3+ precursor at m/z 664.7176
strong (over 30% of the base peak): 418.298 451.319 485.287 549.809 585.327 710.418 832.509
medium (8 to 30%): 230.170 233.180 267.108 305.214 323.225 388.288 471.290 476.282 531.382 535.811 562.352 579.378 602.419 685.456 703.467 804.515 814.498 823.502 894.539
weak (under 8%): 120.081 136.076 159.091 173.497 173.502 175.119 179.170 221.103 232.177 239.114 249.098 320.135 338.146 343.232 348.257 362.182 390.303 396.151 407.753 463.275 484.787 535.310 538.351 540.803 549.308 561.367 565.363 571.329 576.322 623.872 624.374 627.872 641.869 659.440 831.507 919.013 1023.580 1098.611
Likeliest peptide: [TMTpro]-ILATEHEALMQK[TMTpro]
Match probability: 99%
Chemical formula: C76[13C]14H152N18[15N]4O25S; Calculated mass: 1991.1371 Da; Precursor mass error: -3.1 ppm; Explained intensity: 80%; Bond coverage: 11 of 11; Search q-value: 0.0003
Matched peaks: 239.114: internal EH-CO; 249.098: internal EH-H2O; 267.108: internal EH; 305.214: whole tag; 320.135: internal HEA-H2O; 338.146: internal HEA; 390.303: a1+; 396.151: internal EHE; 418.298: b1+; 451.319: y1+; 476.282: b6-H2O++; 485.287: b6++; 531.382: b2+; 540.803: b7-H2O++; 549.809: b7++; 561.367: y2-H2O+; 562.352: y2-NH3+; 576.322: b8-H2O++; 579.378: y2+; 585.327: b8++; 602.419: b3+; 641.869: b9++; 685.456: b4-H2O+; 703.467: b4+; 710.418: y3+; 804.515: a5+; 814.498: b5-H2O+; 823.502: y4+; 832.509: b5+; 894.539: y5+; 1023.580: y6+; 1098.611: b7+

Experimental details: Taxon: Rattus norvegicus. Proteins were subjected to digestion with trypsin. Spectra from Orbitrap Fusion, fragmentation method HCD.